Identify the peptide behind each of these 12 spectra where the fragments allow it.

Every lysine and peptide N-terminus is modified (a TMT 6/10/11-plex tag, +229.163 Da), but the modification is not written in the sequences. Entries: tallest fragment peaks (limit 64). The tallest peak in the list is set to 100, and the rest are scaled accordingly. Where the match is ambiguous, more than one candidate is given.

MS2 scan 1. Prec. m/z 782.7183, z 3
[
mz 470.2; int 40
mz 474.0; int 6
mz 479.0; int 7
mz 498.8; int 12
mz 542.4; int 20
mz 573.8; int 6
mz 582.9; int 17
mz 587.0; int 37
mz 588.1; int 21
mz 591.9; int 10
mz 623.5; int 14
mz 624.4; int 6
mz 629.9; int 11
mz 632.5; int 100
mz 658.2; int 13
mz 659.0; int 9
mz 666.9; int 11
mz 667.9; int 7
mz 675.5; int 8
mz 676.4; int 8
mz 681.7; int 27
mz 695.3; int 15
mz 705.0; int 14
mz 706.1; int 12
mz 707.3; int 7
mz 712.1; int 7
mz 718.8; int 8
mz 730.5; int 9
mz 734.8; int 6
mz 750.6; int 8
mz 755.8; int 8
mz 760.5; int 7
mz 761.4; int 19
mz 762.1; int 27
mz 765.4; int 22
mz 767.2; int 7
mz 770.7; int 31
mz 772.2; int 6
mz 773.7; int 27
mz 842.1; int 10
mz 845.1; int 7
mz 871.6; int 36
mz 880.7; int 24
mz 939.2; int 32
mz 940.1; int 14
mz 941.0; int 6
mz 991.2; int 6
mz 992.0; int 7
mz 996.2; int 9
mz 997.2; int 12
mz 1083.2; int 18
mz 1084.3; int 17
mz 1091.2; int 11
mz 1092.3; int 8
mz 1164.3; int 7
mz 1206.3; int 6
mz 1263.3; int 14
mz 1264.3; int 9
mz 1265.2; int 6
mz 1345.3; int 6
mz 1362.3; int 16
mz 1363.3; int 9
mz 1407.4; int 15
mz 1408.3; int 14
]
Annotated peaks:
ion	m/z
y5	587.0
y6 +A	658.2
y8 +PS	842.1
y9 +P	939.2
y9++	470.2
y10 +G	996.2
y10++	498.8
y11 +S	1083.2
y11++	542.4
y15++	770.7
b9	1164.3
b10 +V	1263.3
b10++	632.5
b11++ +S	675.5
b12 +G	1407.4
b16++	880.7
b12-H2O++	695.3
y12++ or b4	591.9
y9 isotope	940.1
b10 isotope	1264.3
b12 isotope	1408.3
Interpretation: SAFGLTDDQVSGPPSAPAEDR, 99%
Calculated mass: 2345.1338 Da | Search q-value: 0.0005 | Protein: Protein TFG (TFG, Q92734) | Peptide ends: one end was not made by the enzyme

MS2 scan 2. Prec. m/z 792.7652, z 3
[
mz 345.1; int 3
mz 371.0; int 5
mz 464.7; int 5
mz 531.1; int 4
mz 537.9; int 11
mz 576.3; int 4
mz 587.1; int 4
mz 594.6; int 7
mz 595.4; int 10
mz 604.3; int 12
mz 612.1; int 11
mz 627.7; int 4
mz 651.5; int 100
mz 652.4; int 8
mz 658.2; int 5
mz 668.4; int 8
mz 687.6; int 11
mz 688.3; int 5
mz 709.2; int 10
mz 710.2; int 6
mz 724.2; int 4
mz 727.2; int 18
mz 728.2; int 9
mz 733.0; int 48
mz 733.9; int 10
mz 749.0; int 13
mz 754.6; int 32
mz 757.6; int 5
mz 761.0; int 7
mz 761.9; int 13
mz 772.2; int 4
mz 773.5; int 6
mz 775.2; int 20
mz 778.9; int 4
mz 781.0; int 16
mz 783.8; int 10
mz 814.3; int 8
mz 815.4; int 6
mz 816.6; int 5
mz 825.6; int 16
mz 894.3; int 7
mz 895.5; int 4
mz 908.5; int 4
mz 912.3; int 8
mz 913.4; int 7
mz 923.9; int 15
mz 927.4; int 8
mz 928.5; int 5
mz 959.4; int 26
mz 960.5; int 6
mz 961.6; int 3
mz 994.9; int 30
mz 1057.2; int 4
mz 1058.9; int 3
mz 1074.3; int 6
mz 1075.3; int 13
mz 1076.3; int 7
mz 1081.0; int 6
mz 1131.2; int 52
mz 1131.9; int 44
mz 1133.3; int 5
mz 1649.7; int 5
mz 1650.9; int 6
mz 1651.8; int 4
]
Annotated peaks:
ion	m/z
y6	531.1
y8 +PV	727.2
y10 +GQ	912.3
y11 +Y	1075.3
b3 +NFL	604.3
b5 +PI	814.3
b6 +L	927.4
b7 +F	1074.3
b7++	537.9
b9++ +NL	651.5
b10++ +Y	733.0
b11++ +G	761.9
b12 +Q	1649.7
b12++	825.6
b14++ +PV	923.9
b15++ +A	959.4
b16++ +A	994.9
b19++ +GDT	1131.2
y4-H2O	371.0
y7-H2O	612.1
y8-H2O	709.2
y10-H2O	894.3
b3-NH3	587.1
a3	576.3
y8 isotope	728.2
y10-H2O isotope	895.5
b6 isotope	928.5
y11 isotope	1076.3
b12 isotope	1650.9
Interpretation: NFLPILFNLYGQPVAAGDTP, 90%
Calculated mass: 2375.2728 Da | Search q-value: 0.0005 | Protein: RRP12-like protein (RRP12, Q5JTH9) | Peptide ends: one end was not made by the enzyme

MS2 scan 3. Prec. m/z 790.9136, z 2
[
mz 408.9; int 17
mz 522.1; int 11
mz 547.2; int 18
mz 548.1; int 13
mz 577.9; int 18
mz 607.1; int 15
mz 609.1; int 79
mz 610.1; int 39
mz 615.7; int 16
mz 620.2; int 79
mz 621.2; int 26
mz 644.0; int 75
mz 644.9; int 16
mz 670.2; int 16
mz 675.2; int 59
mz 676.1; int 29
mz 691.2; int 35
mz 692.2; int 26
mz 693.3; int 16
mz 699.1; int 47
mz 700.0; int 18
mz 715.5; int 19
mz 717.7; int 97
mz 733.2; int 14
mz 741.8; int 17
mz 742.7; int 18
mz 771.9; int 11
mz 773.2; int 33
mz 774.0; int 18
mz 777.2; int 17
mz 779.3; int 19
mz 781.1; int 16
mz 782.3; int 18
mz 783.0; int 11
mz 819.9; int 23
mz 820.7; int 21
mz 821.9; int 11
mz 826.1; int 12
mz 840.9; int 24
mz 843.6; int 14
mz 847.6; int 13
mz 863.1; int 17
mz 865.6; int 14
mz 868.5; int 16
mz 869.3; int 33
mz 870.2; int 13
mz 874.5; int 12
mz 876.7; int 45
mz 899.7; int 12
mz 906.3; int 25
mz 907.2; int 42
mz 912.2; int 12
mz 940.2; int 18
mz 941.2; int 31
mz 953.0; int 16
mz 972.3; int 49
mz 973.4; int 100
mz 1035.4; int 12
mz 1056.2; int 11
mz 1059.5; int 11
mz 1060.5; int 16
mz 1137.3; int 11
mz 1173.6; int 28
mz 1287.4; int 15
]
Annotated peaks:
ion	m/z
y4	408.9
y5 +L	522.1
y6 +S	609.1
y9 +PTV	906.3
b3 +MSV	547.2
b4 +Q	675.2
b7 +PTV	972.3
b8 +S	1059.5
y6 isotope	610.1
b4 isotope	676.1
Interpretation: MSVQPTVSLGGFE, 65% or other, 35%

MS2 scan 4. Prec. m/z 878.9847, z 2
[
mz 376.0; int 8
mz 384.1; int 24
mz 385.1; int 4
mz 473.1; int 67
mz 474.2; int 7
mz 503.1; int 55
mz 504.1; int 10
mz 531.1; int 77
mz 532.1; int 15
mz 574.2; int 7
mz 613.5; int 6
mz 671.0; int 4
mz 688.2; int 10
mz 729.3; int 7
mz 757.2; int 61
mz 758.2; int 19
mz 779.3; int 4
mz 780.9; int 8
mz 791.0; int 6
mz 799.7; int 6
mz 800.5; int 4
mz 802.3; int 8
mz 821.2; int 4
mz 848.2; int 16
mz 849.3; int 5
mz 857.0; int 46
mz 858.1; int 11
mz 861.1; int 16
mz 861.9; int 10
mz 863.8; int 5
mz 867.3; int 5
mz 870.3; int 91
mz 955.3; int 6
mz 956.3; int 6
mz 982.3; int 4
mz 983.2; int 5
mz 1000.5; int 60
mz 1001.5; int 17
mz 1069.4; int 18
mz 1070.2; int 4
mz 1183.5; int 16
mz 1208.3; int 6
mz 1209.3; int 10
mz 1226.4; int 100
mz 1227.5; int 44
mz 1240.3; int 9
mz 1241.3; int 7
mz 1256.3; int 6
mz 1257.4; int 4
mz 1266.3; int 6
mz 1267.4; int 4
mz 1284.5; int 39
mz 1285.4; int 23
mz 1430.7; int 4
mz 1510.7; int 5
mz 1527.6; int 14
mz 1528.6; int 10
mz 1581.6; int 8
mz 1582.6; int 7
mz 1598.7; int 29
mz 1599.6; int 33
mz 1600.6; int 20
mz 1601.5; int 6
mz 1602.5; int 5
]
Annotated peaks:
ion	m/z
y1 +K	376.0
y2 +P	473.1
y3 +T	574.2
y4 +N	688.2
y5 +N	802.3
y7 +PT	1000.5
y9 +PE	1226.4
y11 +GF	1430.7
b2 +PG	384.1
b3 +F	531.1
b5 +PE	757.2
b7 +PT	955.3
b8 +N	1069.4
b9 +N	1183.5
b10 +T	1284.5
y7-H2O	982.3
y7-NH3	983.2
b10-H2O	1266.3
a3	503.1
a5	729.3
prec-H2O++	870.3
b2 isotope	385.1
y2 isotope	474.2
b3 isotope	532.1
b5 isotope	758.2
y7 isotope	1001.5
y9 isotope	1227.5
b10 isotope	1285.4
Interpretation: PGFPEPTNNTPK, 99%
Calculated mass: 1755.9561 Da | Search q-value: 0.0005 | Protein: Double-stranded RNA-binding protein Staufen homolog 2 (STAU2, Q9NUL3)

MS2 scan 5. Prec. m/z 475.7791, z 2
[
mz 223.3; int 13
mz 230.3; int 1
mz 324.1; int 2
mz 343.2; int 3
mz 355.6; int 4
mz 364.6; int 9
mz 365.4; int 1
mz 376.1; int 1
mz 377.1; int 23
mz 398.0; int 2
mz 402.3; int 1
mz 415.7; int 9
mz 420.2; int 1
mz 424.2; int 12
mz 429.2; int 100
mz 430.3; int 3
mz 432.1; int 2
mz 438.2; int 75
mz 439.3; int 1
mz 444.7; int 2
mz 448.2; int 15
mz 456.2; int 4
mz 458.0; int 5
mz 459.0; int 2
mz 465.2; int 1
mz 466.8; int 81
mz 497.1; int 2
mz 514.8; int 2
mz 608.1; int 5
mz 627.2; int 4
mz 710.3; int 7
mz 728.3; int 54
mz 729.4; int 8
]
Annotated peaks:
ion	m/z
y4	438.2
y6 +LG	608.1
b1 +I	343.2
b2 +L	456.2
b4 +GN	627.2
b5 +T	728.3
b5-H2O	710.3
prec-H2O++	466.8
y4 isotope	439.3
b5 isotope	729.4
Interpretation: ILGNTFG, 95%
Calculated mass: 949.5436 Da | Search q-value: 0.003 | Protein: RNA cytidine acetyltransferase (NAT10, Q9H0A0) | Peptide ends: one end was not made by the enzyme

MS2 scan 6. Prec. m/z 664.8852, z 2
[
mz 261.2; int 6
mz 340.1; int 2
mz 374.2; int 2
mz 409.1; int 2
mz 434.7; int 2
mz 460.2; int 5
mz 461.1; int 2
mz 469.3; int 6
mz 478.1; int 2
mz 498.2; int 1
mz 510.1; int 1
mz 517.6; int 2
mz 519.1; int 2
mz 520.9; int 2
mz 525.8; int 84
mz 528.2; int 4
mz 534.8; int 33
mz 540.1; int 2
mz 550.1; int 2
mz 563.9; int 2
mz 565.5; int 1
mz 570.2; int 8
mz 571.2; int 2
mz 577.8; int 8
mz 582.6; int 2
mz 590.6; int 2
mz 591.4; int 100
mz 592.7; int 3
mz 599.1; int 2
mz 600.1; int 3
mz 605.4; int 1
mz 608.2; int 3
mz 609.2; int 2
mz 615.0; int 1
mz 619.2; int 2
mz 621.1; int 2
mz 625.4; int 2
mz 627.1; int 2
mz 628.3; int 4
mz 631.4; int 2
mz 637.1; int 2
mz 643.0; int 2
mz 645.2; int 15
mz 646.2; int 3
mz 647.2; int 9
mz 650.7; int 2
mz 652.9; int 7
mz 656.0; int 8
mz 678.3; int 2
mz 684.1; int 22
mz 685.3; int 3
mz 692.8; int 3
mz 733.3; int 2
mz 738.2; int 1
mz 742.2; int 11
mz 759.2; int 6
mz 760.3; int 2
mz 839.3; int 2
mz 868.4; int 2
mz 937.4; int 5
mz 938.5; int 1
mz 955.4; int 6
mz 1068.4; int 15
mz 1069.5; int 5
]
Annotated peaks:
ion	m/z
y4	461.1
y6 +PS	645.2
y7 +N	759.2
b3 +NLI	570.2
b4 +N	684.1
b6 +PS	868.4
b7 +S	955.4
b8 +L	1068.4
y7-NH3	742.2
b7-H2O	937.4
prec-H2O++	656.0
b3 isotope	571.2
y6 isotope	646.2
b4 isotope	685.3
y7 isotope	760.3
b7-H2O isotope	938.5
b8 isotope	1069.5
Interpretation: NLINPSSLLE, 99%
Calculated mass: 1327.7550 Da | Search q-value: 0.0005 | Protein: Protein SDA1 homolog (SDAD1, Q9NVU7) | Peptide ends: one end was not made by the enzyme

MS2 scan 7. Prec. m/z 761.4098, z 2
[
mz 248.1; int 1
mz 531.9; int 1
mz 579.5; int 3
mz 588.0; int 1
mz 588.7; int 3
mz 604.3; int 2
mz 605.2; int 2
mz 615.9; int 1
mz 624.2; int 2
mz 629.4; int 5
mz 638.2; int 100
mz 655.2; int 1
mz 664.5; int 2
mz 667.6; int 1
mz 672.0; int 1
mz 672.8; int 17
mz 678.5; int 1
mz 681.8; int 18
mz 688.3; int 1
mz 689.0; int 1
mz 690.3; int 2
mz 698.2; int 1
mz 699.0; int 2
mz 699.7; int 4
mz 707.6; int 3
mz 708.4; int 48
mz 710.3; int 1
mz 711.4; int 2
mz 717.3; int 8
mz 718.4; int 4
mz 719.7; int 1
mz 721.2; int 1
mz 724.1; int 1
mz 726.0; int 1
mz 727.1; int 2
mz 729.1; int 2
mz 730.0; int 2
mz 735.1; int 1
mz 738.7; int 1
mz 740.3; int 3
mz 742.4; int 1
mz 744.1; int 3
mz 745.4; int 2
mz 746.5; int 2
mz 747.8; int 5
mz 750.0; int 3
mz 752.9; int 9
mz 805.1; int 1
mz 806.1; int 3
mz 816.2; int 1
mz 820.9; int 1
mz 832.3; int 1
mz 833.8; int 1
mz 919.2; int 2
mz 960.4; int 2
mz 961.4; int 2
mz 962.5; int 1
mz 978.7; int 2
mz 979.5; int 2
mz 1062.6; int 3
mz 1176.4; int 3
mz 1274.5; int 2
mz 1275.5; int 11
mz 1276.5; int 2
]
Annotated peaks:
ion	m/z
b3 +NFI	604.3
b4 +L	717.3
b4 isotope	718.4
Interpretation: NFILDQTNVSAA, 60% or other, 40%

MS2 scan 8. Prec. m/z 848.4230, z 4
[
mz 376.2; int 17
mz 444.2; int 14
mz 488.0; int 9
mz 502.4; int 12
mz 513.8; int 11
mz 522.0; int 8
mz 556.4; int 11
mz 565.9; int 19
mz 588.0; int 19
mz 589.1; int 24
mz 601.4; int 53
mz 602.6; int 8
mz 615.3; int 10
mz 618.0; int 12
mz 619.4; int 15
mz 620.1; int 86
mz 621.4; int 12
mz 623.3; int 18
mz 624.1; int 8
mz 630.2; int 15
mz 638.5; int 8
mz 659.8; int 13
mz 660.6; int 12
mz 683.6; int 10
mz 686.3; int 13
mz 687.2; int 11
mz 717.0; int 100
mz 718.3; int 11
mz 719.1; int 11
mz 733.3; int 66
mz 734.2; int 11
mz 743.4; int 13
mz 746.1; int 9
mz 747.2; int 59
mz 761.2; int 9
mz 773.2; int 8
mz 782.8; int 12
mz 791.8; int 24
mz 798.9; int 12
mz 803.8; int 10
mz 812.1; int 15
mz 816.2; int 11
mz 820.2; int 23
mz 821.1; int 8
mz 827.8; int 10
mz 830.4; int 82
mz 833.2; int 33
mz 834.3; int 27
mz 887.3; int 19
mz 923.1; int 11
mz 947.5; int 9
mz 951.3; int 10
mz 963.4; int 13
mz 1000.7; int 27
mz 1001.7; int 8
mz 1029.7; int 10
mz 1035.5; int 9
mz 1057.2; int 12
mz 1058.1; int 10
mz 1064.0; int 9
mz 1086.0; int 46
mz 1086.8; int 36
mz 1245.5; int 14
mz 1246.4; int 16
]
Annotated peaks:
ion	m/z
y5	615.3
y6 +A	686.3
y7 +F	833.2
y11	1245.5
y11++	623.3
y15++	830.4
y19++	1000.7
y21++ +GN	1086.0
b2 +EE	488.0
b4 +AA	630.2
b5 +W	816.2
b6 +A	887.3
b20-H2O++	1064.0
Interpretation: EEAAWASSSAGNPADGLATEPESVFALDVLR picked at isotope +1, 85% or other, 15%
Calculated mass: 3388.6626 Da | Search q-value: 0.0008 | Protein: Surfeit locus protein 6 (SURF6, O75683)

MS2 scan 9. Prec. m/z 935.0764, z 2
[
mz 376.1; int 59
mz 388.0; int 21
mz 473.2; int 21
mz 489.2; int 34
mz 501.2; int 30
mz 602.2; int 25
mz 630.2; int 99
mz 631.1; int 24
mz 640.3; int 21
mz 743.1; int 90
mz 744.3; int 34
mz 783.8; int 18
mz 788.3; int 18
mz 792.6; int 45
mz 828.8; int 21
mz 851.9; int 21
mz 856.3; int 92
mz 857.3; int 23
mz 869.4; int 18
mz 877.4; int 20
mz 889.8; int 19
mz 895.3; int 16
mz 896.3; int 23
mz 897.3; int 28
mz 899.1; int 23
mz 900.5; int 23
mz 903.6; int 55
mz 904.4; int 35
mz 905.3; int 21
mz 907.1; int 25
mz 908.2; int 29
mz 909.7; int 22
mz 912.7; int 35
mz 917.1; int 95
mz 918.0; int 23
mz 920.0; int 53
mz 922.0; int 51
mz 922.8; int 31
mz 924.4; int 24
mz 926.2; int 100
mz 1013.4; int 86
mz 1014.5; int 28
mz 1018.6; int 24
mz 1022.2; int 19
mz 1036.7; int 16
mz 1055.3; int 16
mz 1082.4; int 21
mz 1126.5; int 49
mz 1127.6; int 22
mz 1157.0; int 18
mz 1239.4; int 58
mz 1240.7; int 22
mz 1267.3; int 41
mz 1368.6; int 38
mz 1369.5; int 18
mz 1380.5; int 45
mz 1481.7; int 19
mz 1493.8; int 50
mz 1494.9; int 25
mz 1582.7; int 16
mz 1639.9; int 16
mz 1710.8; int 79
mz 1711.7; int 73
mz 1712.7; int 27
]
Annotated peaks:
ion	m/z
y1 +K	376.1
y2 +I	489.2
y3 +L	602.2
y7	1013.4
y8 +L	1126.5
y9 +I	1239.4
y10 +E	1368.6
y11 +I	1481.7
y12 +T	1582.7
b2 +GT	388.0
b3 +I	501.2
b4 +E	630.2
b5 +I	743.1
b6 +L	856.3
b11	1380.5
b12 +I	1493.8
a3	473.2
b4 isotope	631.1
b5 isotope	744.3
b6 isotope	857.3
y7 isotope	1014.5
y8 isotope	1127.6
y10 isotope	1369.5
b12 isotope	1494.9
Interpretation: GTIEILSD(-h2o)VQLIK, 80% or GTIEILS(-h2o)DVQLIK, 5%
Localization is not certain.

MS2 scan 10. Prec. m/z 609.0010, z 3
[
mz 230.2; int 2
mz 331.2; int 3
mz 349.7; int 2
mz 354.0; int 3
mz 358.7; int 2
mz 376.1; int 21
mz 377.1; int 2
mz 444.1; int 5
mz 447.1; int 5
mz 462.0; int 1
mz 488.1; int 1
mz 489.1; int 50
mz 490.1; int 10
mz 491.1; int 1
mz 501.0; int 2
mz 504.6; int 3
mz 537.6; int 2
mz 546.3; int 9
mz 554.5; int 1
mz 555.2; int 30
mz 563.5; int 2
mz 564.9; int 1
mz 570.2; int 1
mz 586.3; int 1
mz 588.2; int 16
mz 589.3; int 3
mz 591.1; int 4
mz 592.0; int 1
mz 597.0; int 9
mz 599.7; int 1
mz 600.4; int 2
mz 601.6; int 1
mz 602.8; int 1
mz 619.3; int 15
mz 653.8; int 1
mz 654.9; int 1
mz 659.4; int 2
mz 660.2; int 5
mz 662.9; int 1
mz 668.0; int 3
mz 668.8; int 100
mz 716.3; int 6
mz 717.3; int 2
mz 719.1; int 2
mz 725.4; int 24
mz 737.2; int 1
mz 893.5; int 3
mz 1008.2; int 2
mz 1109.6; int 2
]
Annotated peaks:
ion	m/z
y1 +K	376.1
y2 +I	489.1
y3 +V	588.2
y4 +Q	716.3
b5	893.5
b5++	447.1
b6++ +D	504.6
b7 +T	1109.6
b8++ +Q	619.3
b9++ +V	668.8
b10++ +I	725.4
b7-H2O++	546.3
b7++ or a3	555.2
y1 isotope	377.1
y2 isotope	490.1
y3 isotope	589.3
y4 isotope	717.3
Interpretation: Q(-nh3)NQFYDTQVIK, 30% or QN(-nh3)QFYDTQVIK, 20% or QNQ(-nh3)FYDTQVIK, 20% or other, 30%
Localization is not certain.

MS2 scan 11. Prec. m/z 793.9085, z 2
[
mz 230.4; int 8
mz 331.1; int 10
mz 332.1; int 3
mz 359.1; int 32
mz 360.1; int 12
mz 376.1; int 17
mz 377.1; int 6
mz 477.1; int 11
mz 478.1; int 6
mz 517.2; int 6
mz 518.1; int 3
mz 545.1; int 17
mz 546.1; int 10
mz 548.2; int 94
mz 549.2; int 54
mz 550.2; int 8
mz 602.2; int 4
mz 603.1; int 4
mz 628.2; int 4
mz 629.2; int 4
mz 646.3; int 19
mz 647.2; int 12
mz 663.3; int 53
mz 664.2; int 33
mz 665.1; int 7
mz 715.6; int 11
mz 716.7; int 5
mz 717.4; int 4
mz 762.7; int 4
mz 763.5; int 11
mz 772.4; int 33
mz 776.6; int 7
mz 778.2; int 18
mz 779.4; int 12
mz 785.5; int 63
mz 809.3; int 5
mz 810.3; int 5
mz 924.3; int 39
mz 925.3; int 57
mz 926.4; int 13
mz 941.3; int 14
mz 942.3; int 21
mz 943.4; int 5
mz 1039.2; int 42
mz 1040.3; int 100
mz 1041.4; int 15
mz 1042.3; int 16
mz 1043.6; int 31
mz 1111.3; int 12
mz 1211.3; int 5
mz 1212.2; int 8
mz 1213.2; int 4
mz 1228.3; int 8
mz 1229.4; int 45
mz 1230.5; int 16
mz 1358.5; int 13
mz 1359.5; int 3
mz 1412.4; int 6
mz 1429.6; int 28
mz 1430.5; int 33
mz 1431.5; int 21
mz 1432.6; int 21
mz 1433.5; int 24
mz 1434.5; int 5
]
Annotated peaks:
ion	m/z
y1 +K	376.1
y2 +T	477.1
y3 +A	548.2
y4 +D	663.3
y5 +D	778.2
y6 +Y	941.3
y7 +T	1042.3
b1 +E	359.1
b2 +W	545.1
b3 +T	646.3
b4 +Y	809.3
b5 +D	924.3
b6 +D	1039.2
b3-H2O	628.2
b3-NH3	629.2
a1	331.1
a2	517.2
Interpretation: EWTYDDATK, 99%
Calculated mass: 1585.8030 Da | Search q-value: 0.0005 | Protein: Immunoglobulin G-binding protein G (spg, P06654) | Peptide ends: one end was not made by the enzyme

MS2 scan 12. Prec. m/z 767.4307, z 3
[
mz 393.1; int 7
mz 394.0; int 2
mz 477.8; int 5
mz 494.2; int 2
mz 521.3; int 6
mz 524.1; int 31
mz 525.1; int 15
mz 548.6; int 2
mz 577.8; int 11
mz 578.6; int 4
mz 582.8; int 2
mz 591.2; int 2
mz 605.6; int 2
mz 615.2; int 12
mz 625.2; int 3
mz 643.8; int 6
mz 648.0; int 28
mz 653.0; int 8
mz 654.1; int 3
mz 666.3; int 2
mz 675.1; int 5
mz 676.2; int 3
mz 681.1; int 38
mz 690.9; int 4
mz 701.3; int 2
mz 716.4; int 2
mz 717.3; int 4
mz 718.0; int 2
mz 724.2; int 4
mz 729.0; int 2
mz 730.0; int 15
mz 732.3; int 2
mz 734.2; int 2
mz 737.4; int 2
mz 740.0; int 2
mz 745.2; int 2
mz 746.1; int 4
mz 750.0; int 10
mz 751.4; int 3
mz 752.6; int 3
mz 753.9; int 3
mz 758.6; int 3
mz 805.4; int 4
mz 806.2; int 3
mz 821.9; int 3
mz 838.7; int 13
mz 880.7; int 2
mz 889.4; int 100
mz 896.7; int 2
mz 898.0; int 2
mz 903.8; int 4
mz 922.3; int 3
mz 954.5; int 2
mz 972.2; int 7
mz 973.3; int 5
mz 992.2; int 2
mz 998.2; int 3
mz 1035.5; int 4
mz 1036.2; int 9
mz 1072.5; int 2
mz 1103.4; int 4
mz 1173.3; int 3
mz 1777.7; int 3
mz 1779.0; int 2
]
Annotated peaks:
ion	m/z
y5	524.1
y6 +T	625.2
b4	675.1
b7 +PTV	972.2
b10++ +SLG	615.2
b11++ +G	643.8
b12++ +F	717.3
b14++ +EI	838.7
b15++ +T	889.4
b18++ +PPV	1035.5
b7-H2O	954.5
b9-H2O++	577.8
y5 isotope	525.1
b7 isotope	973.3
Interpretation: MSVQPTVSLGGFEITPPVVL, 60% or other, 40%

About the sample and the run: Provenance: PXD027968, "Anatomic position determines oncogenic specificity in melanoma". The material is from Homo sapiens. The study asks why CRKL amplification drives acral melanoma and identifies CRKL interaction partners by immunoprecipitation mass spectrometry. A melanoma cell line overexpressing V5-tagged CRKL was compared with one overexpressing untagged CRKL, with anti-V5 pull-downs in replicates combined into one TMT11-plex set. Sample details: strain: WM3918; material: melanoma cells; genotype: CRKL overexpression; extract: anti-V5 immunoprecipitation; multiplexed groups: V5-tagged CRKL bait (6 replicates) and untagged CRKL control (5 replicates). The proteins were cleaved with trypsin. MS2 spectra: CID, acquired on Orbitrap Fusion Lumos. Expect fragment mass errors of up to 0.5 m/z.